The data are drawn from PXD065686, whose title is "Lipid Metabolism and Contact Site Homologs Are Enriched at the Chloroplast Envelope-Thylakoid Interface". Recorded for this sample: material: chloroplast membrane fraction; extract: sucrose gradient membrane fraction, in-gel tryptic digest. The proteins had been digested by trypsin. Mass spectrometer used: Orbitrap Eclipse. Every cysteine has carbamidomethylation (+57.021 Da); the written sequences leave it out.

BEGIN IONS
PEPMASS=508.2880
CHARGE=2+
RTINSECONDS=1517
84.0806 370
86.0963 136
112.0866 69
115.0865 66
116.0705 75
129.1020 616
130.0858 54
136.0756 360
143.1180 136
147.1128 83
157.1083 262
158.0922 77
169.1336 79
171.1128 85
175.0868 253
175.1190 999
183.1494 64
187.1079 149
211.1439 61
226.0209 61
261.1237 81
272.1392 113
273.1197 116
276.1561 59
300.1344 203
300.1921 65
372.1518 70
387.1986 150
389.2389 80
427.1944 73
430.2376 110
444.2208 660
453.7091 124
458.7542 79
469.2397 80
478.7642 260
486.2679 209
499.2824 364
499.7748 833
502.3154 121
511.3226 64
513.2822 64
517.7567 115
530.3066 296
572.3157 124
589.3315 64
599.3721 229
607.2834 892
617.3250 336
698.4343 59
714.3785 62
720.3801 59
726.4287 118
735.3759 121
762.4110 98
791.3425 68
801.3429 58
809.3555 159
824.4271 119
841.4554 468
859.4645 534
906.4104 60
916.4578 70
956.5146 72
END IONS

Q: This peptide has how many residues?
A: 8 residues in total.

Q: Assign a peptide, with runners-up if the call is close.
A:
- RPYIPVDR: very high

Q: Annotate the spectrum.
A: 86.0963 L/I immonium | 112.0866 R-NH3 immonium | 136.0756 Y immonium | 157.1083 y(1)-H2O | 158.0922 y(1)-NH3 | 175.1190 y(1) | 183.1494 IP-CO internal | 211.1439 IP internal | 261.1237 PY internal | 272.1392 y(2)-H2O | 273.1197 y(2)-NH3 | 430.2376 y(7)²⁺ | 469.2397 y(4)-NH3 | 486.2679 y(4) | 499.2824 prec-H2O²⁺ | 499.7748 prec-NH3²⁺ | 502.3154 a(4) | 513.2822 b(4)-NH3 | 530.3066 b(4) | 698.4343 a(6) | 726.4287 b(6) | 762.4110 y(6) | 824.4271 b(7)-NH3 | 841.4554 b(7) | 859.4645 y(7)

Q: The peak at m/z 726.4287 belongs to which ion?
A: m/z 726.4287 is labelled b(6), which refers to the first 6 residues (RPYIPV), charge 1+.